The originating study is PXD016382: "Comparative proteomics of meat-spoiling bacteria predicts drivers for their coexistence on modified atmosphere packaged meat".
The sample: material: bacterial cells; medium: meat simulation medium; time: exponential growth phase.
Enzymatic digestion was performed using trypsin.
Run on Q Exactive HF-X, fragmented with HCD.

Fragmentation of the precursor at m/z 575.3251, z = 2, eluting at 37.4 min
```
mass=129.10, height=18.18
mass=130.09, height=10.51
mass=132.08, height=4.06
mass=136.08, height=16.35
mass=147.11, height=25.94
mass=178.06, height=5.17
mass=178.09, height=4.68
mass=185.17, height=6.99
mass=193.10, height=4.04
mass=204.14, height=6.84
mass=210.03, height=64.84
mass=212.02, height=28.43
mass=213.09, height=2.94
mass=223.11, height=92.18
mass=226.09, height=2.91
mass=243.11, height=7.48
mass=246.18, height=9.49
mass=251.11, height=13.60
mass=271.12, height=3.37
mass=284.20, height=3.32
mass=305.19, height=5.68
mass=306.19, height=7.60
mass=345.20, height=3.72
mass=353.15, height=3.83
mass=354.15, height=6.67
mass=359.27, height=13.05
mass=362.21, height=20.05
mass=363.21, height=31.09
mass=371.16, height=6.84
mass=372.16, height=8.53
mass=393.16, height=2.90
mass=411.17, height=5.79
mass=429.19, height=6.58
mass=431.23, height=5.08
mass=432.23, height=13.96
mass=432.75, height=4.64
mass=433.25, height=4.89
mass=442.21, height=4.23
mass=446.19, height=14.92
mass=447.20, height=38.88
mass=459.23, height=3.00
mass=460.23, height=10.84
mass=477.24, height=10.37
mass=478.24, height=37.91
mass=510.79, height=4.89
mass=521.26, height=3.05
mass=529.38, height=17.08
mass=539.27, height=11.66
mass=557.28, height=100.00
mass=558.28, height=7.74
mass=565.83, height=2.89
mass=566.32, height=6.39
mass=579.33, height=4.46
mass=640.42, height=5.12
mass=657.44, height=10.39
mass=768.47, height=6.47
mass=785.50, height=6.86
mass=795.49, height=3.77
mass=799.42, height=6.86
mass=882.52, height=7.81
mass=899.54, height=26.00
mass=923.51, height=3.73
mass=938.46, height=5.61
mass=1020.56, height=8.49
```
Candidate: SYNQQGILVK
Confidence: near certain, 99%
Theoretical neutral mass: 1148.6190 Da; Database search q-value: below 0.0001; Observed mass: 1148.636 Da; Residues whose order the peaks leave open: S1-Y2, G6-I7
Assignments: {"y1-H2O": 129.10, "y1-NH3": 130.09, "imm(Y)": 136.08, "y1": 147.11, "a2": 223.11, "y2": 246.18, "b2": 251.11, "internal GIL": 284.20, "y3": 359.27, "y5": 529.38, "precursor-H2O^2+": 566.32, "y6-NH3": 640.42, "y6": 657.44, "y7-NH3": 768.47, "y7": 785.50, "y8-NH3": 882.52, "y8": 899.54}